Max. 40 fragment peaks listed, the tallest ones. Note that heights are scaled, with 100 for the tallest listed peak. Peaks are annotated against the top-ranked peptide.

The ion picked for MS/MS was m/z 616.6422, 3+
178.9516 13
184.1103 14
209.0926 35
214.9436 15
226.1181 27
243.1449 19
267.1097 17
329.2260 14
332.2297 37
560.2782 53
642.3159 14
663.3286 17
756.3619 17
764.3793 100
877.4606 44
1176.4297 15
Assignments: 332.2297 y(3) +GKK, 663.3286 y(6) +ESD, 764.3793 y(7) +T, 877.4606 y(8) +L, 243.1449 b(2) +NK, 642.3159 b(6), 756.3619 b(7) +N, 226.1181 b(2)-NH3
Peptide: NKNGDLNNTLTESDGKK
Match confidence: 90%
Close rivals: none in contention
Modifications: none; Monoisotopic mass: 1846.9021 Da; Error: +1.5 ppm; Order taken from the database: N1-K2, N3-L6, N8-T9, E12-D14, G15-K17

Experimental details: Experimental condition: organism: Plasmodium falciparum. Digest: trypsin. These are HCD spectra.